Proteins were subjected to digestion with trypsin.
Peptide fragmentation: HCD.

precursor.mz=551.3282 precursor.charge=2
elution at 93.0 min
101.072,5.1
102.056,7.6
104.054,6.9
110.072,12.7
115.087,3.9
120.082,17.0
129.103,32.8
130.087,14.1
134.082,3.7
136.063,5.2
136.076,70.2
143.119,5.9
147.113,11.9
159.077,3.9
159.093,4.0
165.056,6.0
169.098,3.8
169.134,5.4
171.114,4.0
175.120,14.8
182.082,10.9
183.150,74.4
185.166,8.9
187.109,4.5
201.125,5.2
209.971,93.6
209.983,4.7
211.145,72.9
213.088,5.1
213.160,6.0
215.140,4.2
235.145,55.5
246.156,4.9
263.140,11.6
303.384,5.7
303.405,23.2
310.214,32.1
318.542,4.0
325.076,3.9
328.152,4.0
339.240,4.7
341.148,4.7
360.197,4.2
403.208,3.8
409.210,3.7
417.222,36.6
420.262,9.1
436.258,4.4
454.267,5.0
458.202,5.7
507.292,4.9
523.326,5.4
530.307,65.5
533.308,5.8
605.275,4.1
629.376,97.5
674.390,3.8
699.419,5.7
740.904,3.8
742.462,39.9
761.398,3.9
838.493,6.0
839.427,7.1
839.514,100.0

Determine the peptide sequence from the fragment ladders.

For precursor m/z 551.3282 and charge 2+: neutral mass 1100.642 Da.

y ions, from the C-terminus, starting at water plus a proton (19.018):
y1 175.120: +156.102 = R
y2 246.156: +71.036 = A
y4 417.222: +171.066 = maybe G + N; order not shown
y5 530.307: +113.085 = L/I
y6 629.376: +99.069 = V
y8 839.514: +210.138 = maybe L/I + P; order not shown
From the final y ion to the whole peptide (MH+): 262.14 = maybe V + Y; order not shown

With a proton (1.007) as the starting point, the b ladder from the N-terminus reads:
b2 263.140: +262.133 = maybe V + Y; order not shown
b3 360.197: +97.057 = P

Given the precursor mass, the b ion at 360.197 and the y ion at 629.376 break bonds that are 113.08 apart: L/I

Sequence with mass gaps: <gap 262.133>PLVL<gap 171.066>AR. Leu and Ile weigh the same, so both are written L.

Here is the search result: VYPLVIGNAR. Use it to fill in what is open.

VY weighs 262.132, for the gap of 262.133.
GN weighs 171.064, for the gap of 171.066.
Total: 1100.634 Da calculated, 1100.642 Da from the precursor.

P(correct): 0.99
Peak identities:
136.076 imm. Y
143.119 IG-CO internal
171.114 IG internal
175.120 y1
183.150 PL-CO internal
185.166 LV-CO internal
211.145 PL internal
213.160 LV internal
235.145 a2
246.156 y2
263.140 b2
310.214 PLV internal
360.197 b3
417.222 y4
420.262 y8(2+)
530.307 y5
629.376 y6
838.493 b8-H2O
839.514 y8